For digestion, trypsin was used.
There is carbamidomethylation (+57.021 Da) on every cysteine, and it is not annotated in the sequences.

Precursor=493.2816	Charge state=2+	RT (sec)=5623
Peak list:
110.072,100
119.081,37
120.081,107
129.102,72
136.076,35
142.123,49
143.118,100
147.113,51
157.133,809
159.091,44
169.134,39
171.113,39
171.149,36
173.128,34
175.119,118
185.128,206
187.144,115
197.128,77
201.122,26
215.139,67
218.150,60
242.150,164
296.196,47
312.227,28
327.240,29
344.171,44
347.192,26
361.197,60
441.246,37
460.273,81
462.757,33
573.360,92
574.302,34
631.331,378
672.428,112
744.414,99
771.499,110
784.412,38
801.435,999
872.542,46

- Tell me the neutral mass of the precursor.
  Computed: 984.549 Da. Method: (m/z − 1.00728) × 2.

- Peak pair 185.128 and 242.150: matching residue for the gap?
  The separation is 57.022, consistent with glycine (G) at residue mass 57.021.

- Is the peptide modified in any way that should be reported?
  No.

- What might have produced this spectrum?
  #1 AIGLGNVWR (prob. 0.99)

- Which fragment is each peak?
  - 143.12: int IG-CO
- 157.13: a2
- 159.09: immonium W
- 171.11: int IG
- 175.12: y1
- 185.13: b2
- 242.15: b3
- 344.17: y2-NH3
- 361.20: y2
- 631.33: y5
- 744.41: y6
- 784.41: y7-NH3
- 801.44: y7

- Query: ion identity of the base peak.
  m/z 801.435 is y7: the last 7 residues (GLGNVWR), charge 1+.

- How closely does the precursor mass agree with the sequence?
  Error in ppm: -1.9 (calculated m/z 493.2825).

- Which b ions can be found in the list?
  b2 and b3.

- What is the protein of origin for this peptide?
  Sodium- and chloride-dependent GABA transporter 1 (Slc6a1, P31648), residues 61 to 69; the same sequence is also encoded elsewhere (other genes: 1).